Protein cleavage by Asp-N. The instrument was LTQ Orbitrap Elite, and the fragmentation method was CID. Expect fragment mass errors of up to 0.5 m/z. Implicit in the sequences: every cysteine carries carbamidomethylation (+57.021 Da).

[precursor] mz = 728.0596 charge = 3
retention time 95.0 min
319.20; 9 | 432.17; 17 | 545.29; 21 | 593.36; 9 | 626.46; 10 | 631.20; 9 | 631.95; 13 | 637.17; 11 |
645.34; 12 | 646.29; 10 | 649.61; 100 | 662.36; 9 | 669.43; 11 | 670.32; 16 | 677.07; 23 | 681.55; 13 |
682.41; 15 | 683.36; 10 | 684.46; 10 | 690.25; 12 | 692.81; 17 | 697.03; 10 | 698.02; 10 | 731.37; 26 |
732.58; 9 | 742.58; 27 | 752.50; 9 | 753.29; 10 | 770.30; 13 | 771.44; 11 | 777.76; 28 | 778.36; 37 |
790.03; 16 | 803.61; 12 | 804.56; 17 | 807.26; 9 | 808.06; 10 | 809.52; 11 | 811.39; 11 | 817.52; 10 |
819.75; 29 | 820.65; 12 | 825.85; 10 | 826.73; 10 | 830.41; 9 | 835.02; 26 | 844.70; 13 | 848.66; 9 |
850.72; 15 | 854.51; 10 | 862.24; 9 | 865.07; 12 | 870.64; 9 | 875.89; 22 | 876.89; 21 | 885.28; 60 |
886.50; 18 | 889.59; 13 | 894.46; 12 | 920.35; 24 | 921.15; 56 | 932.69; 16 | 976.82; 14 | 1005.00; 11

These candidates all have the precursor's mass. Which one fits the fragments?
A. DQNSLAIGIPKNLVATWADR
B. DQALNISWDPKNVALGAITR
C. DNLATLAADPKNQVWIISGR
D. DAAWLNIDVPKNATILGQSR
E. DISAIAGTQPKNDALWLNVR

Candidate C: DNLATLAADPKNQVWIISGR.

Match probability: 99%
Peak annotations:
  649.61 y11²⁺
  885.28 b9 or y16²⁺
  778.36 y14²⁺
  742.58 y13²⁺
  731.37 y6
  920.35 y17²⁺
  677.07 b13²⁺
  875.89 b16²⁺ or y16-H2O²⁺
  545.29 y5
  432.17 y4
  932.69 b17²⁺
  770.30 b8
  753.29 b8-NH3
  319.20 y3
  830.41 y7